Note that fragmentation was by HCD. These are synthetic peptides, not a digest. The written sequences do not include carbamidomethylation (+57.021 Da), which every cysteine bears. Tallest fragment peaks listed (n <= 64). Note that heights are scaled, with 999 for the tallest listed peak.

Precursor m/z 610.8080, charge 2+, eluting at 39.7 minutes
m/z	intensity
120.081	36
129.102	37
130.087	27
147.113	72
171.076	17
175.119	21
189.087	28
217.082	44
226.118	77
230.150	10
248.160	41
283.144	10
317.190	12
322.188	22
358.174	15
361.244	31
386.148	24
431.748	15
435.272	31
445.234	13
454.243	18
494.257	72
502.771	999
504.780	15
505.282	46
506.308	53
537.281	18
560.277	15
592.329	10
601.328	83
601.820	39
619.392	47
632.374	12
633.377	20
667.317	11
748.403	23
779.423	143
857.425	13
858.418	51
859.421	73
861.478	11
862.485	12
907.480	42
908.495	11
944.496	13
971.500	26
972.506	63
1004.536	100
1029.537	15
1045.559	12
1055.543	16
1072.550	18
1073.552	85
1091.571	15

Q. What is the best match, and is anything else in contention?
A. TDPQCLALFR
ID confidence: 99%

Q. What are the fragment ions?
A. {"y8 2+": 502.771, "y6": 779.423, "y8": 1004.536, "int. PQ": 226.118, "y8-NH3 2+": 494.257, "y4": 506.308, "y5": 619.392, "b2": 217.082, "y7": 907.480, "immonium F": 120.081, "y3": 435.272, "a2": 189.087, "int. PQC": 386.148, "y2": 322.188, "y1": 175.119, "y7 2+": 454.243}

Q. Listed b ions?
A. b2.

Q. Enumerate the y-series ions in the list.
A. y1, y2, y3, y4, y5, y6, y7 and y8.